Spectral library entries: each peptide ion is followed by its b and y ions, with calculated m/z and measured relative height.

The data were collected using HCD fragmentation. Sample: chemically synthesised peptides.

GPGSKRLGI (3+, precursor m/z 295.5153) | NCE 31
132.102 48 y1
155.081 44 b2
189.123 33 y2
293.705 22 y5^2+
337.221 48 y6^2+
348.711 24 b7^2+
365.732 77 y7^2+
414.259 7 y8^2+
458.309 100 y4
583.331 5 b6
586.404 99 y5
673.436 33 y6
730.457 80 y7

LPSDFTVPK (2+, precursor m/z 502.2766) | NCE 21
147.113 1 y1
211.144 9 b2
244.166 13 y2
298.176 1 b3
343.234 1 y3
397.208 1 y7^2+
413.203 1 b4
444.282 1 y4
445.735 100 y8^2+
560.271 1 b5
591.350 2 y5
661.319 1 b6
706.377 2 y6
760.388 5 b7
793.409 19 y7
857.440 1 b8
890.462 14 y8

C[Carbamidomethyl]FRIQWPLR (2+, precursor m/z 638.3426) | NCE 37
175.119 100 y1
385.256 25 y3
571.335 16 y4
699.394 17 y5
812.478 16 y6
891.429 20 b6

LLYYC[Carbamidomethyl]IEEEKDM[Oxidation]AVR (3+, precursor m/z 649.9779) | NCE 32
175.119 19 y1
227.175 51 b2
345.224 11 y3
390.239 5 b3
492.260 13 y4
561.758 6 y9^2+
607.287 16 y5
618.300 21 y10^2+
698.316 75 y11^2+
735.382 11 y6
779.847 74 y12^2+
861.379 100 y13^2+
864.424 14 y7
917.921 17 y14^2+
993.467 18 y8
1122.510 30 y9
1235.594 17 y10
1395.624 6 y11

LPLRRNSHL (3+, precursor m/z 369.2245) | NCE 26
132.102 7 y1
211.144 1 b2
269.161 1 y2
313.672 1 y5^2+
318.719 1 b5^2+
356.193 1 y3
375.740 1 b6^2+
391.723 1 y6^2+
419.256 3 b7^2+
448.265 5 y7^2+
487.786 36 b8^2+
496.791 100 y8^2+
626.337 1 y5
837.505 1 b7

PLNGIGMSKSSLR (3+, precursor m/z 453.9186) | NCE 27
175.119 7 y1
211.144 20 b2
288.203 1 y2
295.685 2 y5^2+
325.187 6 b3
339.201 6 y6^2+
375.235 4 y3
382.208 4 b4
404.721 1 y7^2+
433.232 17 y8^2+
462.267 30 y4
489.774 7 y9^2+
518.284 29 y10^2+
552.314 2 b6
575.306 100 y11^2+
590.362 8 y5
631.848 61 y12^2+
677.394 22 y6
808.435 7 y7
865.456 36 y8
978.540 1 y9
1035.562 3 y10

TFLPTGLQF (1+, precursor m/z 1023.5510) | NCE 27
249.123 8 b2
294.145 7 y2
362.207 5 b3
407.229 1 y3
459.260 2 b4
464.250 1 y4
560.308 1 b5
565.298 1 y5
617.329 9 b6
662.351 100 y6
730.413 15 b7
775.435 24 y7
858.472 8 b8

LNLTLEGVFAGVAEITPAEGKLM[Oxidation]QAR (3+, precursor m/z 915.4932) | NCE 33
175.119 26 y1
228.134 100 b2
341.218 23 b3
442.266 19 b4
555.350 9 b5
558.795 17 y10^2+
609.319 17 y11^2+
634.334 10 y5
741.414 10 b7
765.901 10 y14^2+
819.451 17 y7
879.464 18 y17^2+
952.999 18 y18^2+
1019.530 11 y9
1095.565 18 y21^2+
1116.583 56 y10
1202.631 16 y23^2+
1217.631 42 y11
1459.757 14 y13
1530.794 18 y14
1686.884 9 y16

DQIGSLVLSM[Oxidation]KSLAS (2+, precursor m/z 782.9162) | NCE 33
106.050 2 y1
177.087 5 y2
244.093 100 b2
290.171 1 y3
357.177 10 b3
377.203 1 y4
414.198 5 b4
476.263 6 y9^2+
501.230 4 b5
505.298 7 y5
576.321 1 y11^2+
614.314 3 b6
638.334 1 b12^2+
652.333 3 y6
713.383 4 b7
730.395 1 b14^2+
739.365 8 y7
826.467 1 b8
852.450 7 y8
951.518 4 y9
1064.602 1 y10
1151.634 1 y11
1208.656 3 y12
1275.661 2 b12
1321.740 1 y13

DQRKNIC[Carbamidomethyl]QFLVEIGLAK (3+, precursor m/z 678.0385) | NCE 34
147.113 44 y1
218.150 59 y2
244.093 10 b2
321.670 15 b5^2+
331.234 11 y3
378.212 18 b6^2+
388.255 44 y4
400.194 13 b3
458.227 15 b7^2+
501.340 44 y5
522.256 21 b8^2+
528.289 10 b4
595.790 29 b9^2+
630.382 52 y6
639.350 6 y11^2+
642.332 22 b5
652.332 26 b10^2+
701.867 20 b11^2+
729.451 100 y7
755.416 24 b6
766.388 38 b12^2+
842.535 71 y8
851.441 14 b14^2+
895.011 4 y15^2+
915.447 8 b7
989.603 48 y9
1043.505 8 b8
1117.662 14 y10
1190.573 4 b9
1277.692 4 y11

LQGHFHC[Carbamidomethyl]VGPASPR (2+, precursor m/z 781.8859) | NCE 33
175.119 7 y1
242.150 8 b2
272.172 17 y2
299.171 3 b3
359.204 9 y3
430.241 1 y4
436.230 26 b4
490.740 6 y9^2+
518.743 2 b9^2+
527.294 17 y5
564.274 8 y10^2+
583.299 27 b5
584.315 55 y6
632.804 26 y11^2+
646.304 1 b12^2+
661.315 63 y12^2+
683.383 27 y7
720.358 16 b6
725.344 11 y13^2+
843.414 58 y8
880.388 12 b7
979.457 13 b8
980.473 100 y9
1036.478 7 b9
1127.542 56 y10
1204.568 3 b11
1264.600 5 y11
1291.600 4 b12
1321.622 21 y12

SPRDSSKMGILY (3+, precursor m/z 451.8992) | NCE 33
182.081 100 y1
185.092 1 b2
295.165 8 y2
341.193 2 b3
379.693 4 b7^2+
445.213 5 b8^2+
473.724 21 b9^2+
530.266 16 b10^2+
543.252 6 b5
586.808 2 b11^2+
630.284 14 b6
758.379 25 b7
889.420 5 b8
946.441 6 b9
1059.525 3 b10

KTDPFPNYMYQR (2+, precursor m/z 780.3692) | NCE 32
175.119 7 y1
230.150 4 b2
303.178 2 y2
345.177 33 b3
442.230 1 b4
466.241 3 y3
486.224 11 y7^2+
559.758 3 y8^2+
589.298 6 b5
597.281 4 y4
608.284 4 y9^2+
665.798 2 y10^2+
760.345 5 y5
874.388 6 y6
963.457 1 b8
971.440 75 y7
1094.498 1 b9
1118.509 9 y8
1215.562 100 y9
1257.561 1 b10
1330.589 15 y10
1431.636 11 y11

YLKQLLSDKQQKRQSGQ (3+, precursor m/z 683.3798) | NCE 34
147.076 46 y1
277.155 19 b2
533.308 30 b4
544.302 63 y9^2+
575.290 38 y5
601.815 12 y10^2+
645.331 46 y11^2+
646.392 11 b5
701.873 57 y12^2+
703.385 35 y6
758.416 100 y13^2+
822.445 99 y14^2+
831.443 37 y7
886.492 90 y15^2+
943.034 7 y16^2+
959.502 34 y8
1087.597 22 y9
1202.624 8 y10
1289.656 31 y11
1402.740 19 y12
1515.824 7 y13